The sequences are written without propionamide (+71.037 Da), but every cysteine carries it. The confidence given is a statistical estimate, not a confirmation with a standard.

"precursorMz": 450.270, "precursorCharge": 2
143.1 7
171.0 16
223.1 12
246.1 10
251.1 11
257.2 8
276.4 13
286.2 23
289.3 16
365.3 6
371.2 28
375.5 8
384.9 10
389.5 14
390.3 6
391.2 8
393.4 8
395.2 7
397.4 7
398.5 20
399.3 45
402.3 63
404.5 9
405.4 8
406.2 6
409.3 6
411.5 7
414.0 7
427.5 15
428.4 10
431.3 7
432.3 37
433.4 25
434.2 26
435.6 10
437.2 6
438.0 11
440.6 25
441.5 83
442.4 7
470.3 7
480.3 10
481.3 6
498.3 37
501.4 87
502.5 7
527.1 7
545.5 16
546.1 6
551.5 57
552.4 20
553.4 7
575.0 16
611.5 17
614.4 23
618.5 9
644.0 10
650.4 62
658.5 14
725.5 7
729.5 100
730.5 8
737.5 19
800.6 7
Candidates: {"VADIVLNR": "secure, 99%"}
PTMs: none; Formula: C39H70N12O12; Intensity explained: 47%; Measured neutral mass: 898.525 Da
Peak identities: 143.1: a2+, 171.0: b2+, 286.2: b3+, 289.3: y2+, 365.3: y6++, 399.3: b4+, 402.3: y3+, 441.5: prec-H2O++, 470.3: a5+, 480.3: b5-H2O+, 498.3: b5+, 501.4: y4+, 502.5: y4+ 13C, 611.5: b6+, 614.4: y5+, 725.5: b7+, 729.5: y6+, 730.5: y6+ 13C, 800.6: y7+

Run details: The protease used was trypsin. MS instrument: LTQ Orbitrap Velos | fragmentation: CID. Fragment m/z values are accurate only to about 0.5.